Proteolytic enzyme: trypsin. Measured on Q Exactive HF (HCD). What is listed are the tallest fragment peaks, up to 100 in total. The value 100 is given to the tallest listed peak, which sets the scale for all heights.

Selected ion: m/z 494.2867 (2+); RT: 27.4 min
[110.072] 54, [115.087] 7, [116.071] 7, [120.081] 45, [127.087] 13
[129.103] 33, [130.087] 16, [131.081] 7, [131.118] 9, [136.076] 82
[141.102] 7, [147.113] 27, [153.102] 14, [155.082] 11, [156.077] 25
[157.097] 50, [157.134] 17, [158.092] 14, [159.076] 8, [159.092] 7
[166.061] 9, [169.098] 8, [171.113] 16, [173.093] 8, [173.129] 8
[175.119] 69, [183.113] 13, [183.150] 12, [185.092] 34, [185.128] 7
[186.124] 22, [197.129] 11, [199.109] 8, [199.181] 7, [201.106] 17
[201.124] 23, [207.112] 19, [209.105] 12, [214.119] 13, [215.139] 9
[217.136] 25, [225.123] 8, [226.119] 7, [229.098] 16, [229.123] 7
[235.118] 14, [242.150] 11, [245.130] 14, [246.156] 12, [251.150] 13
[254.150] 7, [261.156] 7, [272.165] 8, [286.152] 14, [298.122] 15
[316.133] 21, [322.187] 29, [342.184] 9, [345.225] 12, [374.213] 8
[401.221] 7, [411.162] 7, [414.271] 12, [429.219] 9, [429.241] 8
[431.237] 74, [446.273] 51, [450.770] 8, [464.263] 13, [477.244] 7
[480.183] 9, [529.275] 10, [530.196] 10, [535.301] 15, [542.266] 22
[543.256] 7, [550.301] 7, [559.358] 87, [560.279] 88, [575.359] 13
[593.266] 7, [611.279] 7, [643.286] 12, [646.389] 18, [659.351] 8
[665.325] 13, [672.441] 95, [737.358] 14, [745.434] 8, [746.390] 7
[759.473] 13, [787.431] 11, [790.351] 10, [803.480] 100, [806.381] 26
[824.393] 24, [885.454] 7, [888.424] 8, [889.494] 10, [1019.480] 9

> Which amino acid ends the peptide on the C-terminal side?
R = arginine.

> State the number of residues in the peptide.
It has 9 residues.

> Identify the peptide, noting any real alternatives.
SPMLITGIR
Match confidence: high

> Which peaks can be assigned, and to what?
175.119 y1
345.225 y3
446.273 y4
559.358 y5
672.441 y6
803.480 y7
450.770 y8++
185.092 b2
316.133 b3
429.219 b4
158.092 y1-NH3
298.122 b3-H2O
157.097 a2
401.221 a4
342.184 PML internal
Probably mixed in: NVIHASDSVEGAQR (3+, m/z 494.91): b2 214.119, y3 374.213, y4 431.237, b4 464.263, b5 535.301, y5 560.279, y6 659.351, b7 737.358, b8 824.393, y10 1019.480